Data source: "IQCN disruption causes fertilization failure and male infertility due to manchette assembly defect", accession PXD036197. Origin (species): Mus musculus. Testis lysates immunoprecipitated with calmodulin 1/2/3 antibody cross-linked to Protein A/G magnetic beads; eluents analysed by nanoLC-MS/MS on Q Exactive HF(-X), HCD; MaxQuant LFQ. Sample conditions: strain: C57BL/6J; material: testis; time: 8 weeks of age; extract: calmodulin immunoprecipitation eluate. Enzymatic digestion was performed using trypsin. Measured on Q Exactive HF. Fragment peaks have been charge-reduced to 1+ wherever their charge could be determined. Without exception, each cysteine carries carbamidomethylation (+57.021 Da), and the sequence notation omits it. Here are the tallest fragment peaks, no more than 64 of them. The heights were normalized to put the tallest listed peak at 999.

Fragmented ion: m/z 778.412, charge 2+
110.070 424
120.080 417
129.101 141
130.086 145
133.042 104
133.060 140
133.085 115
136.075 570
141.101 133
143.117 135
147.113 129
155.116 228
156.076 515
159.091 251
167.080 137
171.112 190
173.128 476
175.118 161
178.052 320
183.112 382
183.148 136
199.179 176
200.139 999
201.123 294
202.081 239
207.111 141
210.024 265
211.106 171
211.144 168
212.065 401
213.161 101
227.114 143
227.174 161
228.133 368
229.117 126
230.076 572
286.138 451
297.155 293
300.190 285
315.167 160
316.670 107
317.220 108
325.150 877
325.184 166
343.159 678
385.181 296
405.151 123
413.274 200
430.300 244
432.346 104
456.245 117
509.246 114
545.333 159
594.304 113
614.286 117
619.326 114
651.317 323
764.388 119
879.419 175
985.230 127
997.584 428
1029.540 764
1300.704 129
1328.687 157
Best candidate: NLSDEPLELDLGLK
Estimated probability: 0.99
Mods: none; Molecular formula: C68H114N16O25; Theoretical neutral mass: 1554.8141 Da; Cleavages seen: 7 of 13; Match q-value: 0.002; Protein: Nesprin-2 (Syne2, Q6ZWQ0); Position in protein: 832-845
Peak labels:
m/z 129.101: y1-18
m/z 130.086: y1-17
m/z 147.113: y1
m/z 200.139: a2
m/z 211.106: b2-17
m/z 228.133: b2
m/z 286.138: int. DLG
m/z 297.155: b3-18
m/z 300.190: y3-17
m/z 315.167: b3
m/z 317.220: y3
m/z 413.274: y4-17
m/z 430.300: y4
m/z 545.333: y5
m/z 997.584: y9
m/z 1328.687: y12